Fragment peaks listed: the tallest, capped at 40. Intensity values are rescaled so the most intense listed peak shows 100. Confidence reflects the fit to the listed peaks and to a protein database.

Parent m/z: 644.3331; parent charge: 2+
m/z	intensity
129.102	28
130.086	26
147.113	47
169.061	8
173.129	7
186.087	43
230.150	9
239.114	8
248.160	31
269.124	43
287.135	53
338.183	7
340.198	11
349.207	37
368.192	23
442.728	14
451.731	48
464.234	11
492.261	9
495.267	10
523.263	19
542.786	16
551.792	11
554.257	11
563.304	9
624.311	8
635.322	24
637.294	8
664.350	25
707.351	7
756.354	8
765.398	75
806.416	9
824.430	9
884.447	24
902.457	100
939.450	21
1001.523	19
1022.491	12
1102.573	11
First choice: ANTVHTTVDTTK (99%)
Calculated mass: 1286.6466 Da; Bond coverage: 10 of 11; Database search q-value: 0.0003; Species: Trichoplusia ni; Specificity: one end was not made by the enzyme; Residues the ladder does not order: A1-N2
Interpreted peaks: 902.457 [y8] | 765.398 [y7] | 287.135 [b3] | 451.731 [y8++] | 147.113 [y1] | 269.124 [b3-H2O] | 186.087 [b2] | 349.207 [y3] | 248.160 [y2] | 129.102 [y1-H2O] | 130.086 [y1-NH3] | 664.350 [y6] | 635.322 [p-H2O++] | 884.447 [y8-H2O] | 368.192 [b4-H2O] | 939.450 [b9] | 1001.523 [y9] | 523.263 [b5] | 542.786 [y10-H2O++] | 442.728 [y8-H2O++] | 1022.491 [b10-H2O] | 464.234 [y4] | 551.792 [y10++] | 1102.573 [y10] | 495.267 [a5] | 806.416 [b8-H2O] | 563.304 [y5] | 230.150 [y2-H2O] | 492.261 [y9-H2O++] | 824.430 [b8] | 239.114 [internal-HT] | 169.061 [b2-NH3] | 624.311 [b6] | 338.183 [internal-TVH] | 707.351 [b7-H2O]

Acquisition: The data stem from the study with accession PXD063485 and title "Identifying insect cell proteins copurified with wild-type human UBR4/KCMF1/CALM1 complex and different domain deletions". The analysed material came from Trichoplusia ni. The sample: strain: High Five cells; material: purified recombinant human UBR4/KCMF1/CALM1 complex with copurified insect proteins; extract: HisTrap affinity and size-exclusion purification. The proteins had been digested by trypsin. MS2 spectra: HCD, acquired on Orbitrap Exploris 480.